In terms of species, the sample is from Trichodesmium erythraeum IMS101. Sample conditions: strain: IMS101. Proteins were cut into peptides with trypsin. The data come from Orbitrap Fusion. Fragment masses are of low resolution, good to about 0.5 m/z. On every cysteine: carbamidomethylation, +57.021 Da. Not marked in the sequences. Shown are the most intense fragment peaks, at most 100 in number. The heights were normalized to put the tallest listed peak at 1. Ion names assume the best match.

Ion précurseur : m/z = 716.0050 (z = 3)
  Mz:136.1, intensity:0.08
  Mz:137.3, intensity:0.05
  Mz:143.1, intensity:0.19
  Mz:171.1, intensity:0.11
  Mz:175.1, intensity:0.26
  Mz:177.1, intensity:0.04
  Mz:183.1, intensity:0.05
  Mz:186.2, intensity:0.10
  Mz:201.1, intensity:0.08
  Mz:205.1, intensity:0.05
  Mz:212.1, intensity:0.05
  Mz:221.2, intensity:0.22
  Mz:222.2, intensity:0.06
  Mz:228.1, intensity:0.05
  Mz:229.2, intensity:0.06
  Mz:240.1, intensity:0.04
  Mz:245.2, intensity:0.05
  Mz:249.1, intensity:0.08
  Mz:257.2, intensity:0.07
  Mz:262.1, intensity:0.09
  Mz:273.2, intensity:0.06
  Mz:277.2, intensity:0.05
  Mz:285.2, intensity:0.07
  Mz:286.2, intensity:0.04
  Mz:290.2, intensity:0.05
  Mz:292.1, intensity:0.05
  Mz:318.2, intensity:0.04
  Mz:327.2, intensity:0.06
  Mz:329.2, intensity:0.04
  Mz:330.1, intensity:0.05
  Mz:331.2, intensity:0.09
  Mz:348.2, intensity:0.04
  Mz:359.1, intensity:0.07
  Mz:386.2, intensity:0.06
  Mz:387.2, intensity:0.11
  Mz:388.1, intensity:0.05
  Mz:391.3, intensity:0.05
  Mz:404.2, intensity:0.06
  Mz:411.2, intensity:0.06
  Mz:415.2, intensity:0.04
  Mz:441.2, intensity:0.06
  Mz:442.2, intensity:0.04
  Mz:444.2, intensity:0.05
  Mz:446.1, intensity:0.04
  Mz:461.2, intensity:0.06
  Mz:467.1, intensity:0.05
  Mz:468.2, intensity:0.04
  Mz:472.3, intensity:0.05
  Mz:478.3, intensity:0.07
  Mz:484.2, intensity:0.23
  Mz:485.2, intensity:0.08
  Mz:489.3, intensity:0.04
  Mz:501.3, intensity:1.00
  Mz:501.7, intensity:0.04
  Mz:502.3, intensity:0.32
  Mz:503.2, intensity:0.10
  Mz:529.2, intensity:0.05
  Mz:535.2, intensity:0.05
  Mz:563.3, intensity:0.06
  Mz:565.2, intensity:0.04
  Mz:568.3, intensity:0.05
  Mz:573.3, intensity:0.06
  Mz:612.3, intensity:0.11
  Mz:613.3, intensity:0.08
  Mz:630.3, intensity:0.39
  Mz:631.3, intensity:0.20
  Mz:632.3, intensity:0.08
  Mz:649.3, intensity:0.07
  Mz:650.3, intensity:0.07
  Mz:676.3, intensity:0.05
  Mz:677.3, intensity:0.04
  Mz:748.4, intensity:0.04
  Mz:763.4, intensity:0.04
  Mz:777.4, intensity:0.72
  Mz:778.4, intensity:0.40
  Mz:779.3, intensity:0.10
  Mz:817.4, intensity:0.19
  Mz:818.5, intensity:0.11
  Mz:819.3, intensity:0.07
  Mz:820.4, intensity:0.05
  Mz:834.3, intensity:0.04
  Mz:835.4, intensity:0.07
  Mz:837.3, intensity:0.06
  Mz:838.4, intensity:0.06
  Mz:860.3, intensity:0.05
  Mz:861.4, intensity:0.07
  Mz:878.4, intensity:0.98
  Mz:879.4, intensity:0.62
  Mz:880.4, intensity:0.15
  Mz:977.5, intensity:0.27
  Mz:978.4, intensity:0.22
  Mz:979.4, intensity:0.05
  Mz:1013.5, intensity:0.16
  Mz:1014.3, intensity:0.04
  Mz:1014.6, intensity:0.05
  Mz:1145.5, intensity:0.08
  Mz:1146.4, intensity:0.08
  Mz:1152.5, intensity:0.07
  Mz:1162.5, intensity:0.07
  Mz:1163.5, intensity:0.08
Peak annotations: y1 (175.1) | y3 (404.2) | y4 (501.3) | y5 (630.3) | y6 (777.4) | y7 (878.4) | y8 (977.5) | y10 (1162.5) | b2 (171.1) | b3 (318.2) | b5 (489.3) | b9 (837.3) | y3-H2O (386.2) | y3-NH3 (387.2) | y5-H2O (612.3) | y7-H2O (860.3) | y7-NH3 (861.4) | b4-NH3 (415.2) | b6-NH3 (529.2) | b8-NH3 (763.4) | a2 (143.1) | y5 iso1 (631.3) | y6 iso1 (778.4) | y7 iso1 (879.4)
Shortlist:
  GIFNGGFSGFGQVTFEPNDR	0.99
Mods: none; Calculated monoisotopic mass: 2144.9916 Da; Explained intensity: 51%; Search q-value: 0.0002; Neutral mass: 2144.993 Da; Residues whose order the peaks leave open: G1-I2, N4-G5, G6-G9, G11-Q12, N18-D19